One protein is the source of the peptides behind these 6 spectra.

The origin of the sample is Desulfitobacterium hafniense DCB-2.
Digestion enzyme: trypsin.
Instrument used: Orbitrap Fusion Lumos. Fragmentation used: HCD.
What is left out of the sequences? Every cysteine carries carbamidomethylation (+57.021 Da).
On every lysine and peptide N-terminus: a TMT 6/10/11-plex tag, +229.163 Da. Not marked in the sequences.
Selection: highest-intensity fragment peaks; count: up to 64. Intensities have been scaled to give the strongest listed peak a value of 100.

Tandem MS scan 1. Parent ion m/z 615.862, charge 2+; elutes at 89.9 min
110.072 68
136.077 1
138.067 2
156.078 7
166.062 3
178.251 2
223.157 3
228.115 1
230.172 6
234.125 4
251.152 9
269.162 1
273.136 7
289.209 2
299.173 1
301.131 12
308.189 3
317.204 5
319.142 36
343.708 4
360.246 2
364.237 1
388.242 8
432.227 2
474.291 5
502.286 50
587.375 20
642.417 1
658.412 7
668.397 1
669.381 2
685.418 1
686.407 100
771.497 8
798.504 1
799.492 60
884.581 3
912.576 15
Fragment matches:
imm. H 110.072
imm. Y 136.077
internal LH-CO 223.157
cleaved tag 230.172
internal LH 251.152
a1 289.209
internal ANI 299.173
y2-H2O 301.131
b1 317.204
y2 319.142
a2 360.246
internal LLH 364.237
b2 388.242
y3 432.227
a3 474.291
b3 502.286
a5 658.412
b5-H2O 668.397
b5-NH3 669.381
b5 686.407
a6 771.497
b6 799.492
a7 884.581
b7 912.576
Best match: SANIALLHY - 99%

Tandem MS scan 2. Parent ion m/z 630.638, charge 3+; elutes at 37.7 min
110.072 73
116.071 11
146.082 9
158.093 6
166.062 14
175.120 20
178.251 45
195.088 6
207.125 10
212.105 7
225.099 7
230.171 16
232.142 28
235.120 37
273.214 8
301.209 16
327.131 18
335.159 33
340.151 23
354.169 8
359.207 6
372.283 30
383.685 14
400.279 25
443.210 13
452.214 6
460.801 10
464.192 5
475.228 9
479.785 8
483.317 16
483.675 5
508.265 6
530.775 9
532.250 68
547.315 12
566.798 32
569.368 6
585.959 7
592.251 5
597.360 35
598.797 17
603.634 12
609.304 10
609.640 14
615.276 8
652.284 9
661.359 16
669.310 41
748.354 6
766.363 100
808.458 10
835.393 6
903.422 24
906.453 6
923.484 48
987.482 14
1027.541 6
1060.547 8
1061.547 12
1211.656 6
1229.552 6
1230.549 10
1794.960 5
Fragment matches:
imm. H 110.072
y1-NH3 158.093
y1 175.120
internal HG 195.088
internal HP-CO 207.125
internal NP 212.105
cleaved tag 230.171
y2 232.142
internal HP 235.120
a1 273.214
b1 301.209
internal PND 327.131
y7++ 335.159
a2 372.283
y8++ 383.685
b2 400.279
y9-H2O++ 443.210
y9++ 452.214
internal PNDH 464.192
y5 475.228
b3-CH4SO 483.317
y6 532.250
b3 547.315
b4-CH4SO 597.360
prec-CH4SO+++ 609.304
prec-CH4SO+++ M+1 609.640
y12++ 615.276
y7-NH3 652.284
b4 661.359
y7 669.310
y8-H2O 748.354
y8 766.363
b6-CH4SO 808.458
y9 903.422
b7-CH4SO 923.484
b7 987.482
b8-CH4SO 1060.547
y12 1229.552
Best match: AVM(ox)NPNDHPHGGGEGR - 99%

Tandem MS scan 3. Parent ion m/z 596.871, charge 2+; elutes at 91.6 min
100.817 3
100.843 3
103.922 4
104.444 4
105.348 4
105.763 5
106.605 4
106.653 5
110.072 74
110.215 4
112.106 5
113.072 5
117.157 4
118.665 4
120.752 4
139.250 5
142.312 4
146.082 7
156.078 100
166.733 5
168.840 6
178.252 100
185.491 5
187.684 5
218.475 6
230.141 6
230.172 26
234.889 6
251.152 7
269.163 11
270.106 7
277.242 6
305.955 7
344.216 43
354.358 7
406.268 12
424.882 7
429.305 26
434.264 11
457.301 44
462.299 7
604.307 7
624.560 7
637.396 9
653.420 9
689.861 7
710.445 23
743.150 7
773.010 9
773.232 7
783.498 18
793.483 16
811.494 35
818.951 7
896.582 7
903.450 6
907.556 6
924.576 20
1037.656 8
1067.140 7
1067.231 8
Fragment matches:
imm. H 110.072
y1 156.078
cleaved tag 230.172
y2-H2O 251.152
y2 269.163
b1 344.216
a2 429.305
b2 457.301
b4 653.420
b5 710.445
a6 783.498
b6-H2O 793.483
b6 811.494
a7 896.582
b7-NH3 907.556
b7 924.576
b8 1037.656
Best match: NIPVGTLLH - 99%

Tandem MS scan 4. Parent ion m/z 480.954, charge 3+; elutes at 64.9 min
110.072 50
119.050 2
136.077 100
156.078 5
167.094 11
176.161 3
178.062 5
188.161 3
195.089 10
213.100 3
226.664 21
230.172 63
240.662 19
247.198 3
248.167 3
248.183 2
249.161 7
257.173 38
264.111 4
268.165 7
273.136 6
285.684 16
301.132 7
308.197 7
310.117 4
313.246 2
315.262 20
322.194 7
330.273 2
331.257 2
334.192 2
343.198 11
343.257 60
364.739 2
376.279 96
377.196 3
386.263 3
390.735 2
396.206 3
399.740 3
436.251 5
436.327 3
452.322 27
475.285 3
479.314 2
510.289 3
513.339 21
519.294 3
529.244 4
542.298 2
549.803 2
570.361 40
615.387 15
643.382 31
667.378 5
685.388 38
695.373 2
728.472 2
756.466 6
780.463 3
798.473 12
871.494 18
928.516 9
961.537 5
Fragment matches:
imm. H 110.072
imm. Y 136.077
internal GH-CO 167.094
internal GH 195.089
cleaved tag 230.172
b2++ 240.662
y2++ 257.173
internal HY-CO 273.136
y3++ 285.684
internal HY 301.132
internal DGH 310.117
a1 315.262
b3++ 322.194
y4-H2O++ 334.192
y4++ 343.198
b1 343.257
y1 376.279
y5-H2O++ 390.735
y5++ 399.740
b5++ 436.251
a2 452.322
y2 513.339
internal HYLD 529.244
y7++ 549.803
y3 570.361
a3 615.387
b3 643.382
y4-H2O 667.378
y4 685.388
a4 728.472
b4 756.466
y5-H2O 780.463
y5 798.473
b5 871.494
b6 928.516
y6 961.537
Best match: LHYLDGHK - 99%

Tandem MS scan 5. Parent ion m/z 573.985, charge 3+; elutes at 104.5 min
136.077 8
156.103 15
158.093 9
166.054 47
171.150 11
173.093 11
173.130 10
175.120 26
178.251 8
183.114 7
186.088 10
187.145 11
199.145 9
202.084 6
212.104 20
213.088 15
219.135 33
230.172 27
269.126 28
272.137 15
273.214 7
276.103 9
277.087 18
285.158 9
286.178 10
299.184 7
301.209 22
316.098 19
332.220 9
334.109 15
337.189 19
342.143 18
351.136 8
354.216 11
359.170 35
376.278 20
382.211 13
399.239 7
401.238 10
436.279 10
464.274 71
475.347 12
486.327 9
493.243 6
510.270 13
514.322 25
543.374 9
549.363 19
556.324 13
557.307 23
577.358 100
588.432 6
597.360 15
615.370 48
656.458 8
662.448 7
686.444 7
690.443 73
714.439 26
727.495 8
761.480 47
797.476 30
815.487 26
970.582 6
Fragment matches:
imm. Y 136.077
y1 166.054
cleaved tag 230.172
internal PNG 269.126
a1 273.214
y2-H2O 276.103
y2-NH3 277.087
internal NGL 285.158
b1 301.209
y3-NH3 334.109
y3 351.136
internal PNGL 382.211
a2 436.279
b2 464.274
internal PNGLQ 510.270
a3 549.363
b3 577.358
a4 662.448
b4 690.443
b5 761.480
Best match: AYILAPNGLQVGQM(ox) - 99%

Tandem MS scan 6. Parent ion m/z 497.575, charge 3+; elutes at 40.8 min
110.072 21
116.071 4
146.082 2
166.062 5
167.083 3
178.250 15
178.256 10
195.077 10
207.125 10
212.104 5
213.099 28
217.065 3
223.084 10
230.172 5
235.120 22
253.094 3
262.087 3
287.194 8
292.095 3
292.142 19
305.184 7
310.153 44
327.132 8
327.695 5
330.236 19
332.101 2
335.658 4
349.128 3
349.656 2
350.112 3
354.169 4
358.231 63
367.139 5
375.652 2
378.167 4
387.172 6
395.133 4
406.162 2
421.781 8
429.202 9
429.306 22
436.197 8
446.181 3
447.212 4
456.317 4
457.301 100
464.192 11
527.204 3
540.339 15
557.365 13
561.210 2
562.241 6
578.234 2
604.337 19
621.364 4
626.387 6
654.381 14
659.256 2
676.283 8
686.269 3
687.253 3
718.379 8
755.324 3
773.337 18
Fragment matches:
imm. H 110.072
internal HP-CO 207.125
internal NP 212.104
y2 213.099
cleaved tag 230.172
internal HP 235.120
internal DH 253.094
internal M(ox)N 262.087
b1 287.194
y3-H2O 292.142
y3 310.153
internal PND 327.132
a2 330.236
b2 358.231
internal NDH 367.139
y7-H2O++ 378.167
y7++ 387.172
y4-H2O 429.202
a3 429.306
y4 447.212
b3 457.301
internal PNDH 464.192
b4-CH4SO 540.339
y5 562.241
b4 604.337
b5-CH4SO 654.381
y6-NH3 659.256
y6 676.283
b5 718.379
y7-H2O 755.324
y7 773.337
Best match: GAVM(ox)NPNDHPHG - 99%

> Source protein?
Large ribosomal subunit protein uL2 (rplB, B8G1W9).

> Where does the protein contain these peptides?
SANIALLHY (88-96), LHYLDGHK (94-101), AYILAPNGLQVGQM (102-115), NIPVGTLLH (134-142), GAVMNPNDHPHG (222-233), AVMNPNDHPHGGGEGR (223-238).

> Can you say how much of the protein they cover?
Coverage: 54 of 276 residues, 20%.